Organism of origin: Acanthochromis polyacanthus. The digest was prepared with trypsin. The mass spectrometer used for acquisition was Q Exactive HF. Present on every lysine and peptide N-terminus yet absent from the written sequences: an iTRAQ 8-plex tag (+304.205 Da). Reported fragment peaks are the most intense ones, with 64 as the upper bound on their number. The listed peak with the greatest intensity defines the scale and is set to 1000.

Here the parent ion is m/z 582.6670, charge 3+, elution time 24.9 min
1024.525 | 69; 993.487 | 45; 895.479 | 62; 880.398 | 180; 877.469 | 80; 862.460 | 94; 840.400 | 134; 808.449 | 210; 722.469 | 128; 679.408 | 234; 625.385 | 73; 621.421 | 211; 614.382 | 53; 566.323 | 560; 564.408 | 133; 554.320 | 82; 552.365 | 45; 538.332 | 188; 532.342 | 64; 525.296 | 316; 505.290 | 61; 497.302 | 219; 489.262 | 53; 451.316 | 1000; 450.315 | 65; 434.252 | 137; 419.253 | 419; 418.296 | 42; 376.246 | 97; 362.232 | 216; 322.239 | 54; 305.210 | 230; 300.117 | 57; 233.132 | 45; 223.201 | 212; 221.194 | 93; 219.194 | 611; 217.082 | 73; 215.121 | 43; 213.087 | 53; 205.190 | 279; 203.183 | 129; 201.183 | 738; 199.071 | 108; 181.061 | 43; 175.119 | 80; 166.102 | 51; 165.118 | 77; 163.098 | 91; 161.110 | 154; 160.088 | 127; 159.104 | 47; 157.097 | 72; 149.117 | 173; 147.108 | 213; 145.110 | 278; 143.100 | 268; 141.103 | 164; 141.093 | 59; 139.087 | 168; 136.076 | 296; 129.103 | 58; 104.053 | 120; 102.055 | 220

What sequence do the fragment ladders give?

Precursor m/z 582.6670, charge 3+, neutral mass 1744.979 Da.

The y ions, taken from the C-terminus, build up from water plus a proton (19.018):
y1 451.316: +432.298 = K(+304.21)
y3 621.421: +170.105 = a gap that fits A + V, or G + L/I (order open)
y4 722.469: +101.048 = T
From the last y ion to the whole peptide (MH+): 1023.52 = residues left unassigned

b series read N-terminus first; origin at a proton (1.007):
b1 419.253: +418.246 = N with the terminal +304.21
b2 566.323: +147.070 = F
b3 679.408: +113.085 = L/I
b4 808.449: +129.041 = E
b5 895.479: +87.030 = S
b6 1024.525: +129.046 = E

These singly charged ions give only part of the sequence: NFLESET(170.105 Da)K. L = Leu or Ile.

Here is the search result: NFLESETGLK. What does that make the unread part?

GL weighs 170.106, for the gap of 170.105.
Calculated mass 1744.982 Da; observed 1744.979 Da.

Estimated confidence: almost certain
Fragment ions: y1 +K = 451.316, y3 +GL = 621.421, y4 +T = 722.469, b1 +N = 419.253, b2 +F = 566.323, b3 +L = 679.408, b4 +E = 808.449, b5 +S = 895.479, b6 +E = 1024.525, y7-H2O++ = 525.296, b5-H2O = 877.469, a2 = 538.332, imm(E) = 102.055, intact tag = 305.210